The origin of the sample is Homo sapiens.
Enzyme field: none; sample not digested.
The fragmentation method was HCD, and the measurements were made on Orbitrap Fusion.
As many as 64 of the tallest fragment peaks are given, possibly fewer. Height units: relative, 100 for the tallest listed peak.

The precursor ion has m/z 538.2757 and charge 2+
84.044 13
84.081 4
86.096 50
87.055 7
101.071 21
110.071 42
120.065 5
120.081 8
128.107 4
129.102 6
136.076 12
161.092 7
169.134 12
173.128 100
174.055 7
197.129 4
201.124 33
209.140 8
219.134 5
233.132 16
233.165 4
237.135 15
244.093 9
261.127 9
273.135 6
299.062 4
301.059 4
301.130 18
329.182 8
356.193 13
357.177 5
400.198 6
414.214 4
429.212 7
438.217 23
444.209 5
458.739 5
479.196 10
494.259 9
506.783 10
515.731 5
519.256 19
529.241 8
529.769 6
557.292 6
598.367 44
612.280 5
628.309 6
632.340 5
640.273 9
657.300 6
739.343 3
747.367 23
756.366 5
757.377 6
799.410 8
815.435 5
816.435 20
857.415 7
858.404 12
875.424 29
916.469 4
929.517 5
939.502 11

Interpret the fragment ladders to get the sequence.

Charge 2+ and m/z 538.2757 put the neutral mass of the precursor at 1074.537 Da.

y ions read from the C-terminal end; the starting point is water plus a proton (19.018):
y1 120.065: +101.047 = T
y2 219.134: +99.069 = V
y3 356.193: +137.059 = H
y4 519.256: +163.063 = Y
y5 632.340: +113.084 = L/I
y6 747.367: +115.027 = D
y7 875.424: +128.057 = Q
Intact peptide (MH+) less the final y ion: 200.12 = possibly L/I + S, or T + V

b ions in order from the N-terminus, measured from a proton (1.007):
b2 201.124: +200.117 = possibly L/I + S, or T + V
b3 329.182: +128.058 = Q
b4 444.209: +115.027 = D
b5 557.292: +113.083 = L/I
b7 857.415: +300.123 = possibly H + Y, or N + W
Subtract the last b ion from the whole peptide (MH+, less water): 200.12 = possibly L/I + S, or T + V

The steps fix <gap 200.117>QDLYHVT, where a mass stands for residues that they leave open. I and L are not distinguished.

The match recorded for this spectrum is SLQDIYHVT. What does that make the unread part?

200.117: SL, 200.116 by calculation
Total: 1074.535 Da calculated, 1074.537 Da from the precursor.

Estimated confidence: 99%
Fragment annotation: 173.13 a2; 86.10 imm L/I; 110.07 imm H; 201.12 b2; 875.42 y7; 747.37 y6; 438.22 y7++; 101.07 imm Q; 519.26 y4; 301.13 YH internal; 237.14 HV internal; 84.04 imm Q-NH3; 356.19 y3; 858.40 y7-NH3; 136.08 imm Y; 244.09 QD internal; 329.18 b3; 529.24 DIYH internal; 209.14 HV-CO internal; 429.21 b7++; 857.42 b7; 400.20 YHV internal; 557.29 b5; 273.14 YH-CO internal; 120.07 y1; 632.34 y5; 444.21 b4; 219.13 y2; 357.18 LQD internal; 414.21 IYH internal